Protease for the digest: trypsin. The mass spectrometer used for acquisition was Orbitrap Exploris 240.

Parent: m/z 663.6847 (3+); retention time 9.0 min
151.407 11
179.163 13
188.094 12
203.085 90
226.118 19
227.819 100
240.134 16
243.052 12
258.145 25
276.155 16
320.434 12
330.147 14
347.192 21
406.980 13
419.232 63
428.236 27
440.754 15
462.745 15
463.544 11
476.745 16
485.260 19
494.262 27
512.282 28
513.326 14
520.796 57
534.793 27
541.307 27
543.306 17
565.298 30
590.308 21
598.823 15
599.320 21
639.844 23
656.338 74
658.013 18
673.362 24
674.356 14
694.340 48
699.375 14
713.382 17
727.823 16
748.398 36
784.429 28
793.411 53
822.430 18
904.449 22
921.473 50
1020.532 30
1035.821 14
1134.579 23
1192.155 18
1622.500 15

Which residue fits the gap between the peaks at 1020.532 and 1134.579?
Difference 114.047, in line with asparagine (N) (residue mass 114.043).

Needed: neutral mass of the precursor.
With 1.00728 as the proton mass, (m/z − 1.00728) × 3 = 1988.032 Da.

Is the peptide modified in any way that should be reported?
None to report.

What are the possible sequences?
LREAADKANVQVEAFAEK
Conf.: 0.99

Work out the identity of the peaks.
ion	m/z
b6	656.338
b8-18^2	419.232
y7	793.411
y8	921.473
y6	694.340
b14^2	748.398
y9	1020.532
y5	565.298
b7	784.429
y4	494.262
b5	541.307
b8^2	428.236
b10^2	534.793
y2-18	258.145
y10	1134.579
b12-17^2	639.844
y8-17	904.449
b11^2 M+1	599.320
b11-17^2	590.308
y3	347.192
b9^2	485.260
prec-17^3	658.013
b9-17^2	476.745
y2	276.155
b11^2	598.823

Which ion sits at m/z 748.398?
m/z 748.398 is identified as b14^2, representing the first 14 residues (LREAADKANVQVEA), charge 2+.